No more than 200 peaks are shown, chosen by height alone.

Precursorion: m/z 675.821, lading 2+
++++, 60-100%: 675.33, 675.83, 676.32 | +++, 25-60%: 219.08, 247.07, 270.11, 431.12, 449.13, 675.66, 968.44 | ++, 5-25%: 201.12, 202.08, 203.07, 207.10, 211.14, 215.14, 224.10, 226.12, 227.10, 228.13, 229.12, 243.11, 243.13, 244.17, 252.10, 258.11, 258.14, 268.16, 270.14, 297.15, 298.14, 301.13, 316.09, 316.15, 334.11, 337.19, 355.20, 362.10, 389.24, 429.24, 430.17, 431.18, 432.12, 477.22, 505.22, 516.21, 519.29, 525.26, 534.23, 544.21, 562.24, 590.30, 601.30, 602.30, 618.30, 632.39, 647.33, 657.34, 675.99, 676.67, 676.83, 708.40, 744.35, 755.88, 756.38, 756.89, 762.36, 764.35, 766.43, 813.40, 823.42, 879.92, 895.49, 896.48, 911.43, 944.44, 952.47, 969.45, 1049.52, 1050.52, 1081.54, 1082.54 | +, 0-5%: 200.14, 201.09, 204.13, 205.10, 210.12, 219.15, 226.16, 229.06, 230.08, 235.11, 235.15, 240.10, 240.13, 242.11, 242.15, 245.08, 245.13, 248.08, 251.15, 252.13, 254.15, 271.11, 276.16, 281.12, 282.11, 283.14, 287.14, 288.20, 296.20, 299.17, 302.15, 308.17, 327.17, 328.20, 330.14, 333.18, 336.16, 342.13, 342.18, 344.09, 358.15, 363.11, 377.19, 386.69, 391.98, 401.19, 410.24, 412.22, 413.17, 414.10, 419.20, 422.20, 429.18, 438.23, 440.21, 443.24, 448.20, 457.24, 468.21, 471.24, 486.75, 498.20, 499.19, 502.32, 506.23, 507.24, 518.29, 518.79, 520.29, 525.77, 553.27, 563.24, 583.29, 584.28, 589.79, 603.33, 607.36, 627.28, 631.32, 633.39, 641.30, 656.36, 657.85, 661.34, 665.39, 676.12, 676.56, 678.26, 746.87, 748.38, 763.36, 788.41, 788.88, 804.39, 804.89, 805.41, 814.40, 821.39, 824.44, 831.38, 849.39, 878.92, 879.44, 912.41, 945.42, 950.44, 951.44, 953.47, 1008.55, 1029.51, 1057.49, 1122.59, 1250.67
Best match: DGPLGFYHGLSST, 99%
PTMs: none; Monoisotopic mass: 1349.6252 Da; Intensity explained: 13%; Cleavages seen: 9 of 12; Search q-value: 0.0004; Species: Rattus norvegicus; Measured neutral mass: 1349.627 Da; Peptide ends: one end was not made by the enzyme
Matched peaks: 270.11: b3; 968.44: y9; 601.30: y6; 969.45: y9+i; 252.10: b3-H2O; 207.10: y2; 764.35: y7; 618.30: y12(2+); 602.30: y6+i; 1082.54: y10+i; 911.43: y8; 944.44: b9; 1081.54: y10; 440.21: b5; 583.29: y6-H2O; 951.44: y9-H2O+i; 412.22: a5; 422.20: b5-H2O; 950.44: y9-H2O; 242.11: a3; 589.79: y11(2+)

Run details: The sample was obtained from Rattus norvegicus. The protease used was trypsin. MS used: Q Exactive HF-X.